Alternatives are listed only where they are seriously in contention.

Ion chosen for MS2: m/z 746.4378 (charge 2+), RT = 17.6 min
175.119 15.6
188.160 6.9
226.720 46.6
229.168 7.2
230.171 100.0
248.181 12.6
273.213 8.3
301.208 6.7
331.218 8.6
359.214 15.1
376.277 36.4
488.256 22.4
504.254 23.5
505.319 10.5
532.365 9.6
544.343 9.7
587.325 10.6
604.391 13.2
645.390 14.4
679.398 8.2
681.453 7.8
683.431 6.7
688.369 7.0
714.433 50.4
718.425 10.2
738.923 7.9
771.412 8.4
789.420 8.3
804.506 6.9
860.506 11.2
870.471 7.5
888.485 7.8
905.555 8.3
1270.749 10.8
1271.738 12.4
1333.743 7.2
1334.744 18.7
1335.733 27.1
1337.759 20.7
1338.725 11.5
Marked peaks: cleaved tag at 230.171; y1 at 376.277; b2 at 488.256; b1 at 359.214; y3 at 604.391; a6 at 860.506; b3 at 587.325; y2 at 505.319; a1 at 331.218; b5-H2O at 771.412; b5 at 789.420; y6 at 905.555; b6 at 888.485; b6-H2O at 870.471; b4 at 688.369; y5 at 804.506
Call: (tmt)-EEVTTVVEK(tmt) [0.90]
Calculated mass: 1490.8598 Da
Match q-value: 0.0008
Residues the ladder does not order: none

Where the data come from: The biological source of the sample is Arabidopsis thaliana. Sample details: material: whole seedlings. The protease here was trypsin. Acquisition details: instrument Q Exactive, fragmentation HCD.